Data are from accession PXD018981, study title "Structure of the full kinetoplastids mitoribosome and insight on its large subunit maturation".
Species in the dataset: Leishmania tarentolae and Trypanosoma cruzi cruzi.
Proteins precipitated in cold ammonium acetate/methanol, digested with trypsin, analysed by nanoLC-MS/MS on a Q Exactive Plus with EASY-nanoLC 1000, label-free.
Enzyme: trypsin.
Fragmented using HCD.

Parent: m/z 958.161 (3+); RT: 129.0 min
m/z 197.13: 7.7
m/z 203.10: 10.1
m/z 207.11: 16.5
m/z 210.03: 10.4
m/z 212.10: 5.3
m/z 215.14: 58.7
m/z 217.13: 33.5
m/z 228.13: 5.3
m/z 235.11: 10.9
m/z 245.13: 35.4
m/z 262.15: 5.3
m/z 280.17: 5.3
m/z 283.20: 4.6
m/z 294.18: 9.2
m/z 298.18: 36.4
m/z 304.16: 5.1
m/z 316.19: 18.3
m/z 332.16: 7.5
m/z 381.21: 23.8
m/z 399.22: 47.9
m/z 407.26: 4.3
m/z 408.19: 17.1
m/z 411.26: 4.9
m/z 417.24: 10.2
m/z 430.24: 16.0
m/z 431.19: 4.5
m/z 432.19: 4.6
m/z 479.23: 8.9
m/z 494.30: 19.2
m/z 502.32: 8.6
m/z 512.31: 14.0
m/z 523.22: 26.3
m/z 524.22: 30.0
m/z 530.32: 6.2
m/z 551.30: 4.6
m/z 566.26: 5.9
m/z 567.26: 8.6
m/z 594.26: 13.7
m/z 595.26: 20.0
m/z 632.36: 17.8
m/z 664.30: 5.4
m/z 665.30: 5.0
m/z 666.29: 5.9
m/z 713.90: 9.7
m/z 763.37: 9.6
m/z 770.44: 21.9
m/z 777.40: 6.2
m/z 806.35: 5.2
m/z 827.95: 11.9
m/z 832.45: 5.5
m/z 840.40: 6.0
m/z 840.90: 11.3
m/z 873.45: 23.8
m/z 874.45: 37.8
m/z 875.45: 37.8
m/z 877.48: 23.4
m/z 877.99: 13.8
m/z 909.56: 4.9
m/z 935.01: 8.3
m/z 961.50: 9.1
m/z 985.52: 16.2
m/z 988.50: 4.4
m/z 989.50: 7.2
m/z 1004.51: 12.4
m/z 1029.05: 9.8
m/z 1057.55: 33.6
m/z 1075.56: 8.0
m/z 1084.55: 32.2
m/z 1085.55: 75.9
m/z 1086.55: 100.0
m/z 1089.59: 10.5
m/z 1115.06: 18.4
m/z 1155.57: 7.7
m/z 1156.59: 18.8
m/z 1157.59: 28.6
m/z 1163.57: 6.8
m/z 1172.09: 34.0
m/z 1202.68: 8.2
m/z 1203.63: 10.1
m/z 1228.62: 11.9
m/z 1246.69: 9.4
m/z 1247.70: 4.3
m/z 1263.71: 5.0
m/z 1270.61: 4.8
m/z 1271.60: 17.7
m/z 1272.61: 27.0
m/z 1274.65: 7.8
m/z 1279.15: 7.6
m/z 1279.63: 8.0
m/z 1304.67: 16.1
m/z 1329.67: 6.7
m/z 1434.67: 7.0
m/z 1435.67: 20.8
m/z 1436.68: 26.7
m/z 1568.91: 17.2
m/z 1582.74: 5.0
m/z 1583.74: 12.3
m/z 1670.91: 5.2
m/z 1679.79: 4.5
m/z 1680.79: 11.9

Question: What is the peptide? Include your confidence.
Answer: TLTTLNDGSTDVDLYPQELPRIPASR
ID confidence: 0.99
Next best: nothing close

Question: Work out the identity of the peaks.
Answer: 262.15 [y2] | 430.24 [y4] | 909.56 [y8] | 1263.71 [y11] | 632.36 [y11^2+] | 713.90 [y12^2+] | 770.44 [y13^2+] | 827.95 [y14^2+] | 877.48 [y15^2+] | 935.01 [y16^2+] | 985.52 [y17^2+] | 1029.05 [y18^2+] | 1057.55 [y19^2+] | 1115.06 [y20^2+] | 1172.09 [y21^2+] | 1228.62 [y22^2+] | 1279.15 [y23^2+] | 1329.67 [y24^2+] | 215.14 [b2] | 316.19 [b3] | 417.24 [b4] | 530.32 [b5] | 245.13 [y2-17] | 207.11 [y4-17^2+] | 1246.69 [y11-17] | 1163.57 [y21-17^2+] | 1270.61 [y23-17^2+] | 197.13 [b2-18] | 298.18 [b3-18] | 399.22 [b4-18] | 512.31 [b5-18] | 1156.59 [b21-18^2+] | 502.32 [a5]

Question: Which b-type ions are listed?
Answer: b2, b3, b4 and b5.

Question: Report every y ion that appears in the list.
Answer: y2, y4, y8, y11, y12, y13, y14, y15, y16, y17, y18, y19, y20, y21, y22, y23 and y24.

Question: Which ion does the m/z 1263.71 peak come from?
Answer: m/z 1263.71 = y11; the last 11 residues (PQELPRIPASR), charge 1+.

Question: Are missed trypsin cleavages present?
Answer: The count is 1, after R21.